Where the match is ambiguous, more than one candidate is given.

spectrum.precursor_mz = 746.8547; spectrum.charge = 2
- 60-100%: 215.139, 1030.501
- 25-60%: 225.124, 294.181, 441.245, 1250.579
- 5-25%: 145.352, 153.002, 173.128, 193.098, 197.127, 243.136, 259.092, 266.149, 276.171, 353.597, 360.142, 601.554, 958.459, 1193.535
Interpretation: ELGYTEEMVFKF (90%)
Modified residues: none
Calculated mass: 1491.6956 Da
Precursor error: -0.5 ppm
Share of listed intensity explained: 75%
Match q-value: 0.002
Fragment annotation:
a2	215.139
b2-H2O	225.124
b2	243.136
internal EE	259.092
y2-H2O	276.171
y2	294.181
internal TEE	360.142
y3	441.245
y8	1030.501
y9	1193.535
y10	1250.579

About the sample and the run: Organism: Arabidopsis thaliana. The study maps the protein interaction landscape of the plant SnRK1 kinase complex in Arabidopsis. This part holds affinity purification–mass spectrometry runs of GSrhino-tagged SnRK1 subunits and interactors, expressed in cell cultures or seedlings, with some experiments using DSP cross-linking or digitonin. The digesting enzyme was trypsin.